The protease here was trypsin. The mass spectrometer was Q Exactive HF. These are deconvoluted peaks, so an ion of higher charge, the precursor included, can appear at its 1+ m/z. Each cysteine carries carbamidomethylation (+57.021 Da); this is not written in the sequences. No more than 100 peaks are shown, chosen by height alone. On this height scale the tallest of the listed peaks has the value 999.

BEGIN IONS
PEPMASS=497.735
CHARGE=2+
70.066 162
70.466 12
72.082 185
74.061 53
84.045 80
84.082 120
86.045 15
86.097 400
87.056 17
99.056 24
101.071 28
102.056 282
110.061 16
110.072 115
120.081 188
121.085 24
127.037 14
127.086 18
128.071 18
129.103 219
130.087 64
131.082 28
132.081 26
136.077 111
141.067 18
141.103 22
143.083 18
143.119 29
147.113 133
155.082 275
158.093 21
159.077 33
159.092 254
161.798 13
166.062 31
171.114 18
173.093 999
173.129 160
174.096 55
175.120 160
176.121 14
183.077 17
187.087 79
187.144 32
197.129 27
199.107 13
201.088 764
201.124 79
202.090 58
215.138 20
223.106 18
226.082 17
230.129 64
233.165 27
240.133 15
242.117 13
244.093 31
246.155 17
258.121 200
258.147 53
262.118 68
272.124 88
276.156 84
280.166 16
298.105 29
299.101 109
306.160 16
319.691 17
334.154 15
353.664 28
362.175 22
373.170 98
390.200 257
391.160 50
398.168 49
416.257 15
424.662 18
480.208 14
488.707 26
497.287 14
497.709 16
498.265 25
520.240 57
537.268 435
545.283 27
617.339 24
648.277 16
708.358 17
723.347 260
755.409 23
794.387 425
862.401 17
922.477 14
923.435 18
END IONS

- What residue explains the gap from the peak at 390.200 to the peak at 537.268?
  The match is phenylalanine (F): gap 147.068, residue mass 147.068.

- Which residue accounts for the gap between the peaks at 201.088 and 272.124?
  The difference is 71.036, which corresponds to alanine (A), residue mass 71.037.

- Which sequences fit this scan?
  AEAWFNEK, probability 99%

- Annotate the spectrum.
  84.045 Imm-E-H2O, 84.082 Imm-K-NH3, 87.056 Imm-N, 102.056 Imm-E, 120.081 Imm-F, 121.085 Imm-F M+1, 129.103 y1-H2O, 130.087 y1-NH3, 147.113 y1, 159.092 Imm-W, 173.093 a2, 174.096 a2 M+1, 183.077 b2-H2O, 201.088 b2, 202.090 b2 M+1, 226.082 int NE-H2O, 244.093 int NE, 258.147 y2-H2O, 262.118 int FN, 272.124 b3, 276.156 y2, 306.160 int WF-CO, 334.154 int WF, 353.664 y5-NH3++, 362.175 y5++, 373.170 y3-NH3, 390.200 y3, 391.160 int FNE, 520.240 y4-NH3, 537.268 y4, 723.347 y5, 794.387 y6, 923.435 y7

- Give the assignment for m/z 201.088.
  The ion at m/z 201.088 is b2, corresponding to the first 2 residues (AE), charge 1+.

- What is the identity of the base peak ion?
  The signal at m/z 173.093 corresponds to a2, namely the first 2 residues (AE), charge 1+, minus CO.

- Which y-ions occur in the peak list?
  y1, y2, y3, y4, y5, y6 and y7.